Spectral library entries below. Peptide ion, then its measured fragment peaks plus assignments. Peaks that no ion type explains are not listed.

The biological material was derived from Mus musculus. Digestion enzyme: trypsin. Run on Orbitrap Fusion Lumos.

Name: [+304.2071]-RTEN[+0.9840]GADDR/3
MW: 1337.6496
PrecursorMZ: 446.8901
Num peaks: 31
112.09 7 imm R-NH3
157.11 3 y1-H2O
158.09 14 y1-NH3
175.12 67 y1
213.09 2 internal TE-H2O
231.06 2 internal DD
231.10 4 internal TE
231.16 4 b1^2
244.09 3 internal N[+0.9840]GA
273.12 12 y2-NH3
290.15 100 y2
305.21 4 tag ion
346.21 7 b3^2
359.12 3 internal N[+0.9840]GAD
388.15 5 y3-NH3
405.17 5 y3
432.23 4 b5^2
467.75 3 b6^2
476.21 3 y4
516.20 5 y5-NH3
533.23 56 y5
545.34 8 b2-NH3
630.25 3 y6-H2O
631.23 3 y6-NH3
648.26 15 y6
759.29 3 y7-H2O
777.30 5 y7
806.43 26 b4
878.35 10 y8
1049.52 9 b7
1338.66 5 precursor
Match confidence: confident, 99%

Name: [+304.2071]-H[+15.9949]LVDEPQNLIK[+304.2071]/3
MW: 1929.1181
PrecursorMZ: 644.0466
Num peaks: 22
110.07 44 imm H
305.21 30 tag ion
340.16 12 internal PQN
342.13 5 internal DEP
384.22 3 b4-H2O^2
451.32 100 y1
457.75 4 b5^2
458.27 9 b1
553.34 9 b2-H2O
564.40 44 y2
571.35 8 b2
642.42 2 a3
652.41 4 b3-H2O
670.42 12 b3
677.49 7 y3
767.44 7 b4-H2O
774.50 3 y4-NH3
785.45 40 b4
791.53 10 y4
896.48 15 b5-H2O
902.56 5 y5-NH3
914.49 20 b5
Match confidence: fairly confident, 90%

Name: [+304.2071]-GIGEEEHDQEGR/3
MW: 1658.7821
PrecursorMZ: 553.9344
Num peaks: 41
110.07 93 imm H
112.09 10 imm R-NH3
157.11 4 y1-H2O
158.09 27 y1-NH3
159.08 6 internal GE-CO
175.12 53 y1
187.07 9 internal GE
215.11 14 y2-NH3
232.14 55 y2
244.09 10 internal DQ
249.10 13 internal EH-H2O
253.09 21 internal HD
267.11 13 internal EH
305.21 20 tag ion
361.18 14 y3
362.24 63 b1
447.32 18 a2
457.31 20 b2-H2O
471.23 14 y4-H2O
472.21 24 y4-NH3
475.32 37 b2
489.24 84 y4
510.19 5 internal EHDQ
528.77 4 b7^2
532.34 51 b3
587.24 7 y5-NH3
604.27 100 y5
633.39 17 a4
661.38 59 b4
724.30 6 y6-NH3
741.33 86 y6
762.43 11 a5
790.43 41 b5
852.36 12 y7-H2O
870.37 21 y7
891.47 9 a6
919.47 16 b6
981.40 12 y8-H2O
999.41 21 y8
1167.46 9 y10-H2O
1185.47 43 y10
Match confidence: confident, 99%